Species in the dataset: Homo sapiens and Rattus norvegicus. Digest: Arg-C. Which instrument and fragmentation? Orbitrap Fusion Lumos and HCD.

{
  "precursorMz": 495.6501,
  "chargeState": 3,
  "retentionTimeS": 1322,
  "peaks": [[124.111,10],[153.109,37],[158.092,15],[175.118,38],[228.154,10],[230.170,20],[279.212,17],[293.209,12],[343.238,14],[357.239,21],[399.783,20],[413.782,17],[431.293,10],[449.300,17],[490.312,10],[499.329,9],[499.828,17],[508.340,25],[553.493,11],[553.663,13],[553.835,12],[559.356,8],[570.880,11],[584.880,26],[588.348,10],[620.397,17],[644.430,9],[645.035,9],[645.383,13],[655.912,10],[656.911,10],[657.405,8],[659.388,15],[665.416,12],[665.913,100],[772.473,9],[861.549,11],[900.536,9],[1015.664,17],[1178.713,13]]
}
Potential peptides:
1. [+229.1629]-APAK[+229.1629]ATNVVR (confidence 60%)
Annotated peaks: y1-NH3 (158.092), y1 (175.118), cleaved tag (230.170), b4^2 (413.782), b5^2 (449.300), b6^2 (499.828), y5 (588.348), b9^2 (655.912), y6 (659.388)